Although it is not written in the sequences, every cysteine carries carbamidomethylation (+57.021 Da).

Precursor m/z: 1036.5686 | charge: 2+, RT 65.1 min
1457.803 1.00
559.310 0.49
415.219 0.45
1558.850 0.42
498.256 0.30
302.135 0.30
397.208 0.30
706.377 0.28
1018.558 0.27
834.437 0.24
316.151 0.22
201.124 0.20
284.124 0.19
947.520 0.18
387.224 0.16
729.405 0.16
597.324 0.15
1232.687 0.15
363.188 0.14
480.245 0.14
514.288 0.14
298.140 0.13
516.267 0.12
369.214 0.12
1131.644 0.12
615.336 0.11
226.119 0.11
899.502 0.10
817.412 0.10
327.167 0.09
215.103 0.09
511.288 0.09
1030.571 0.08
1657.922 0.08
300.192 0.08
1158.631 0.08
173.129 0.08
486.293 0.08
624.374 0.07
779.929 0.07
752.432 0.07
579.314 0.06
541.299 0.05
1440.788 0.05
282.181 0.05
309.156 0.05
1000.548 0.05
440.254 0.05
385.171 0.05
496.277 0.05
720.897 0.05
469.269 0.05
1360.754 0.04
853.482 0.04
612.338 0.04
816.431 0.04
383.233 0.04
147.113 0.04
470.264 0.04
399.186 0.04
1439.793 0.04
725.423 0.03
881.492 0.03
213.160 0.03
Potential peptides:
1. VDSLVTPQTLAIQFPVSEK (99%)
Modifications: none | Formula: C94H154N22O30 | Calculated monoisotopic mass: 2071.1201 Da | Precursor error: +1.2 ppm | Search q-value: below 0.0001 | From protein: Phospho-2-dehydro-3-deoxyheptonate aldolase (GPY51_01940, A0A6L9JFW6) | Species: Photorhabdus laumondii | Observed mass: 2071.123 Da
Fragment assignments: 147.11 y1, 363.19 y3, 559.31 y5, 706.38 y6, 834.44 y7, 947.52 y8, 1018.56 y9, 1131.64 y10, 1232.69 y11, 1360.75 y12, 1457.80 y13, 729.41 y13²⁺, 1558.85 y14, 779.93 y14²⁺, 1657.92 y15, 215.10 b2, 302.14 b3, 415.22 b4, 514.29 b5, 615.34 b6, 541.30 y5-H2O, 816.43 y7-H2O, 817.41 y7-NH3, 1000.55 y9-H2O, 1439.79 y13-H2O, 1440.79 y13-NH3, 720.90 y13-NH3²⁺, 284.12 b3-H2O, 397.21 b4-H2O, 496.28 b5-H2O, 597.32 b6-H2O, 387.22 a4, 486.29 a5, 173.13 internal SL-CO, 201.12 internal SL, 213.16 internal LV, 226.12 internal PQ, 282.18 internal SLV-H2O, 298.14 internal DSL-H2O, 300.19 internal SLV, 309.16 internal TPQ-H2O, 316.15 internal DSL, 327.17 internal TPQ, 440.25 internal PQTL, 511.29 internal PQTLA, 624.37 internal PQTLAI

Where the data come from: Source species: Photorhabdus laumondii. Enzyme used for proteolysis: trypsin. Instrument: Q Exactive.